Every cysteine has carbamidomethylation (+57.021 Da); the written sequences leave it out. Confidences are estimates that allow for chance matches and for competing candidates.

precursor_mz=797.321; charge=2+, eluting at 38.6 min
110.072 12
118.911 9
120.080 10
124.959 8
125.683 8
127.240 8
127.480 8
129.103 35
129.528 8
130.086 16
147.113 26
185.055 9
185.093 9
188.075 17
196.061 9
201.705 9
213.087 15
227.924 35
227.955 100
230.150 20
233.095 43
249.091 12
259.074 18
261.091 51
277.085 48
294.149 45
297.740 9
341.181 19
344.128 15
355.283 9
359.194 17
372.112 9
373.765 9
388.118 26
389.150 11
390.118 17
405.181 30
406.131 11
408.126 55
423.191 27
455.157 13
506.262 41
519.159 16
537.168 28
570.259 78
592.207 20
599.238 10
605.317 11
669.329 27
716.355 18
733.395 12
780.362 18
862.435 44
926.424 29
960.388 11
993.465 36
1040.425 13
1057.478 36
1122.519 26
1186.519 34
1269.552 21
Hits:
  M[+15.9949]EMEMEQVFEM[+15.9949]K [75%]
  MEM[+15.9949]EMEQVFEM[+15.9949]K [25%]
Explained peaks (first sequence):
ion	m/z
y1	147.113
y2	294.149
y3	423.191
y4	570.259
y5	669.329
y7	926.424
y8	1057.478
y9	1186.519
b2	277.085
b3	408.126
b4	537.168
y1-H2O	129.103
y1-NH3	130.086
y2-CH4SO	230.150
y3-CH4SO	359.194
y3-H2O	405.181
y4-CH4SO	506.262
y6-NH3	780.362
y7-CH4SO	862.435
y9-CH4SO	1122.519
b2-CH4SO	213.087
b2-H2O	259.074
b3-CH4SO	344.128
b3-H2O	390.118
b4-H2O	519.159
a2	249.091
internal-EM-CO	233.095
internal-EM	261.091
internal-MEQ	389.150
immonium F	120.080

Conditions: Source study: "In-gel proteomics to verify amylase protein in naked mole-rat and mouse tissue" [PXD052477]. The study covers Mus musculus and Heterocephalus glaber. Digest: trypsin. Instrument = Orbitrap Exploris 480; fragmentation = HCD.